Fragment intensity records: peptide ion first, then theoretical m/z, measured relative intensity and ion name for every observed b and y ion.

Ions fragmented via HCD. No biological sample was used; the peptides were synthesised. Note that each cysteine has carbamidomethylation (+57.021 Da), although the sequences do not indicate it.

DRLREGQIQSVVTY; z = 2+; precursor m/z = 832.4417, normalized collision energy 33
182.081 | 37% <y1+>
272.135 | 16% <b2+>
283.129 | 94% <y2+>
382.197 | 8% <y3+>
385.219 | 4% <b3+>
428.225 | 15% <b7++>
484.767 | 13% <b8++>
541.320 | 15% <b4+>
548.797 | 40% <b9++>
568.298 | 2% <y5+>
592.313 | 97% <b10++>
641.847 | 100% <b11++>
670.363 | 10% <b5+>
691.381 | 70% <b12++>
696.356 | 2% <y6+>
727.385 | 3% <b6+>
741.905 | 35% <b13++>
774.928 | 98% <y13++>
809.440 | 4% <y7+>
855.443 | 2% <b7+>
968.527 | 3% <b8+>
1096.586 | 2% <b9+>
1392.748 | 2% <y12+>

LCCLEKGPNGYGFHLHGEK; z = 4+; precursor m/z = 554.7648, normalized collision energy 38
147.113 | 54% <y1+>
274.122 | 77% <b2+>
276.155 | 11% <y2+>
333.177 | 72% <y3+>
360.693 | 17% <y6++>
434.153 | 28% <b3+>
434.227 | 10% <y7++>
462.738 | 12% <y8++>
470.236 | 100% <y4+>
544.270 | 6% <y9++>
572.780 | 11% <y10++>
583.320 | 55% <y5+>
629.802 | 5% <y11++>
648.312 | 4% <y17+++>
678.328 | 15% <y12++>
706.839 | 34% <y13++>
720.379 | 40% <y6+>
770.886 | 18% <y14++>
804.374 | 4% <b6+>
835.408 | 13% <y15++>
867.447 | 11% <y7+>
924.469 | 50% <y8+>
1087.532 | 17% <y9+>
1144.553 | 18% <y10+>
1258.596 | 9% <y11+>
1412.671 | 11% <y13+>

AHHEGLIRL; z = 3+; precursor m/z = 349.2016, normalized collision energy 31
132.102 | 8% <y1+>
173.585 | 6% <b3++>
209.103 | 31% <b2+>
266.617 | 15% <b5++>
288.203 | 97% <y2+>
346.162 | 37% <b3+>
401.287 | 100% <y3+>
419.251 | 16% <y7++>
487.780 | 6% <y8++>
514.371 | 21% <y4+>
532.226 | 12% <b5+>
571.393 | 58% <y5+>
700.435 | 31% <y6+>
837.494 | 14% <y7+>

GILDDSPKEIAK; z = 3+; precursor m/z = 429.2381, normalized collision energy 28
147.113 | 8% <y1+>
171.113 | 13% <b2+>
218.150 | 4% <y2+>
284.197 | 1% <b3+>
294.689 | 1% <y5++>
331.234 | 2% <y3+>
343.216 | 3% <y6++>
386.732 | 6% <y7++>
399.224 | 1% <b4+>
444.245 | 15% <y8++>
460.277 | 1% <y4+>
501.759 | 30% <y9++>
558.301 | 100% <y10++>
588.372 | 1% <y5+>
614.843 | 1% <y11++>
685.424 | 7% <y6+>
772.456 | 3% <y7+>
887.483 | 5% <y8+>
1002.510 | 3% <y9+>

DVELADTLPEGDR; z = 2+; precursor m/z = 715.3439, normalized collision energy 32
175.119 | 20% <y1+>
215.103 | 67% <b2+>
290.146 | 1% <y2+>
344.145 | 81% <b3+>
347.167 | 15% <y3+>
457.229 | 21% <b4+>
476.210 | 2% <y4+>
528.266 | 9% <b5+>
573.263 | 100% <y5+>
686.347 | 26% <y6+>
744.341 | 4% <b7+>
787.394 | 51% <y7+>
857.425 | 1% <b8+>
902.421 | 71% <y8+>
973.458 | 89% <y9+>
1086.543 | 34% <y10+>
1215.585 | 14% <y11+>

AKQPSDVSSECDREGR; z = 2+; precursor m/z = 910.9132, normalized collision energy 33
175.119 | 26% <y1+>
200.139 | 64% <b2+>
232.140 | 51% <y2+>
328.198 | 84% <b3+>
517.284 | 73% <y4+>
597.762 | 68% <y10++>
627.310 | 57% <b6+>
747.318 | 100% <y13++>
811.347 | 32% <y14++>
875.395 | 37% <y15++>
1194.517 | 43% <y10+>
1304.542 | 46% <b12+>

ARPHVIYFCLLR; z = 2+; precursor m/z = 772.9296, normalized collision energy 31
175.119 | 48% <y1+>
228.146 | 54% <b2+>
419.240 | 8% <b7++>
561.318 | 7% <y4+>
561.326 | 7% <b5+>
610.834 | 7% <y9++>
629.332 | 17% <b10++>
659.360 | 27% <y10++>
674.410 | 9% <b6+>
708.386 | 9% <y5+>
871.449 | 12% <y6+>
984.534 | 28% <y7+>
984.541 | 28% <b8+>
1083.602 | 17% <y8+>
1257.656 | 11% <b10+>
1317.714 | 100% <y10+>
1370.740 | 10% <b11+>

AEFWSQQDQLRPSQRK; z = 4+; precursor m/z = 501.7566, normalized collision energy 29
147.113 | 10% <y1+>
201.087 | 47% <b2+>
308.182 | 1% <y5++>
348.155 | 14% <b3+>
376.548 | 1% <y9+++>
386.233 | 7% <y6++>
442.775 | 19% <y7++>
461.920 | 4% <y11+++>
490.931 | 8% <y12+++>
506.804 | 36% <y8++>
534.235 | 7% <b4+>
552.957 | 11% <y13+++>
564.318 | 75% <y9++>
601.980 | 8% <y14+++>
615.357 | 7% <y5+>
621.267 | 4% <b5+>
628.347 | 88% <y10++>
692.376 | 26% <y11++>
735.892 | 100% <y12++>
749.325 | 1% <b6+>
828.932 | 16% <y13++>

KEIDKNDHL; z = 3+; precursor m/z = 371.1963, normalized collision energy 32
132.102 | 53% <y1+>
258.145 | 11% <b2+>
269.161 | 100% <y2+>
313.666 | 13% <y5++>
371.180 | 16% <y6++>
371.229 | 16% <b3+>
384.188 | 43% <y3+>
486.256 | 15% <b4+>
498.231 | 59% <y4+>
626.326 | 28% <y5+>
741.353 | 63% <y6+>

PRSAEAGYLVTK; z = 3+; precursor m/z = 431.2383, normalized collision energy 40
147.113 | 100% <y1+>
206.619 | 14% <b4++>
248.160 | 99% <y2+>
254.161 | 39% <b2+>
271.140 | 25% <b5++>
341.193 | 28% <b3+>
347.229 | 61% <y3+>
412.230 | 68% <b4+>
460.313 | 29% <y4+>
541.273 | 79% <b5+>
623.376 | 13% <y5+>
669.331 | 50% <b7+>
680.398 | 12% <y6+>
832.395 | 17% <b8+>

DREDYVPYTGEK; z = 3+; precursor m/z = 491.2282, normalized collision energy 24
147.113 | 1% <y1+>
258.606 | 1% <b4++>
272.135 | 1% <b2+>
276.155 | 1% <y2+>
333.177 | 2% <y3+>
340.138 | 2% <b5++>
347.674 | 55% <y6++>
389.672 | 2% <b6++>
397.208 | 1% <y7++>
401.178 | 1% <b3+>
434.225 | 8% <y4+>
438.198 | 1% <b7++>
516.205 | 15% <b4+>
570.254 | 1% <b9++>
597.288 | 8% <y5+>
679.268 | 96% <b5+>
694.341 | 100% <y6+>
778.337 | 26% <b6+>
793.409 | 1% <y7+>